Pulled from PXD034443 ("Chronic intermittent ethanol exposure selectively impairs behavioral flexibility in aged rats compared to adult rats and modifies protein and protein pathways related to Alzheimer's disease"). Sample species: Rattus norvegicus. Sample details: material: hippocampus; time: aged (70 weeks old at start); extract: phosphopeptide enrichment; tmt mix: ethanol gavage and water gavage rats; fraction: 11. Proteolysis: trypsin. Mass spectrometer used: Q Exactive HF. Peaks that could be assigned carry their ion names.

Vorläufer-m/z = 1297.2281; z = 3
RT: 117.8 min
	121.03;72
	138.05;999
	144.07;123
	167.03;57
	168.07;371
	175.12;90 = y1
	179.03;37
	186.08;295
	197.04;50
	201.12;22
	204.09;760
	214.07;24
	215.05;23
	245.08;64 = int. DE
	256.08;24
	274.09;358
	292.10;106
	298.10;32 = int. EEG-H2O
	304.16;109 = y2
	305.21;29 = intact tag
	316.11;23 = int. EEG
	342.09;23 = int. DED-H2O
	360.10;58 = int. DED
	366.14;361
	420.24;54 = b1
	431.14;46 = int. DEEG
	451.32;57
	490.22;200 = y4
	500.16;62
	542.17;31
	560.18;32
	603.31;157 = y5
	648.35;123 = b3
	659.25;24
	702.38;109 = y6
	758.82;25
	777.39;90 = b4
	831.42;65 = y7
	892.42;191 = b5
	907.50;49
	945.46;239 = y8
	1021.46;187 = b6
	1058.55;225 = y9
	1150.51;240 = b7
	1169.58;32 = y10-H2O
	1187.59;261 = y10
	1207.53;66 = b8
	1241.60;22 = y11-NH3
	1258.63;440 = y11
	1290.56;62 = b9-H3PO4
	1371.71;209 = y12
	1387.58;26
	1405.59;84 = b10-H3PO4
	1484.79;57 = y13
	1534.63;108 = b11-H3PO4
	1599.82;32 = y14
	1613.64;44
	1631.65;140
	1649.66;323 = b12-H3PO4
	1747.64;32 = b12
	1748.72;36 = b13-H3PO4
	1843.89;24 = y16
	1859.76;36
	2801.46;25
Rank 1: [TMTpro]-DLDEDEEGT[Phospho]DEDVEADEDLLAELNEVLGEER
ID confidence: 0.99
PTMs: a TMTpro tag on the N-terminus and phosphorylation on T9
Monoisotopic mass: 3888.6646 Da
Mass error: -0.5 ppm
Intensity explained: 49%
Cleavages seen: 22 of 30
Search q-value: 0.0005
Observed mass: 3888.662 Da
Order taken from the database: L2-D3, T9-D12, V13-A15, D16-E17, G28-E29